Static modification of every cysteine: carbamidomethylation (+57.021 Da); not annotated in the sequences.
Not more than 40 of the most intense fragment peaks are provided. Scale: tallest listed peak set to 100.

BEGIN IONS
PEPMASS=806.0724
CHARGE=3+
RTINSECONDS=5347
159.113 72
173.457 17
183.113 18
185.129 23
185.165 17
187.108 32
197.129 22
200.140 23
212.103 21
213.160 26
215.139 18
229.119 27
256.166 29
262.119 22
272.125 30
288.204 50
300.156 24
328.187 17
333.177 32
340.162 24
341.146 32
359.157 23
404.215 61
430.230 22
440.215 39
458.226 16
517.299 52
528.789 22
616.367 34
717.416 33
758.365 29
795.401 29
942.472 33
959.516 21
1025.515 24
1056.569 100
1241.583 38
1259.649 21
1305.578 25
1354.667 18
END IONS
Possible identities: {"SVDGVVEAVNFNEPNQTVIAGEK": "fairly confident"}
Modifications: none
Theoretical neutral mass: 2415.1918 Da
Explained intensity: 70%
Bond coverage: 10 of 22
Protein match: Malonyl CoA-acyl carrier protein transacylase (fabD, D5RC76)
Organism: Fusobacterium nucleatum
Precursor neutral mass: 2415.195 Da
Residues the ladder does not order: S1-V2, D3-G4, V6-E13, N15-Q16, G21-K23
Assignments:
y10: 1056.57
a2: 159.11
y4: 404.22
y5: 517.30
b5-H2O: 440.22
y6: 616.37
y7: 717.42
b2: 187.11
y3: 333.18
b4-H2O: 341.15
internal VDG: 272.13
internal GVV: 256.17
internal VE: 229.12
internal VI: 213.16
internal VEA: 300.16
internal PNQ: 340.16
internal IA: 185.13
b4: 359.16
a5: 430.23
y10(2+): 528.79
internal NF: 262.12
internal PN: 212.10
y9: 959.52
internal VVE: 328.19
internal VI-CO: 185.17
b5: 458.23

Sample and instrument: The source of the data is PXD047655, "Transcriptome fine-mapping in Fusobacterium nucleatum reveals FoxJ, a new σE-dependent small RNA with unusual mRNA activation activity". Source organism: Fusobacterium nucleatum subsp. nucleatum ATCC 23726. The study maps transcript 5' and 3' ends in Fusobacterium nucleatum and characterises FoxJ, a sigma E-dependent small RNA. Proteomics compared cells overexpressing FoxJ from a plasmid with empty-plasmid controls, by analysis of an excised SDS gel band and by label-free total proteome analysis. The sample: strain: ATCC 23726; material: cells; genome: NZ_CP028109.1. Enzyme used for proteolysis: trypsin. Recorded with HCD fragmentation (instrument: Orbitrap Fusion).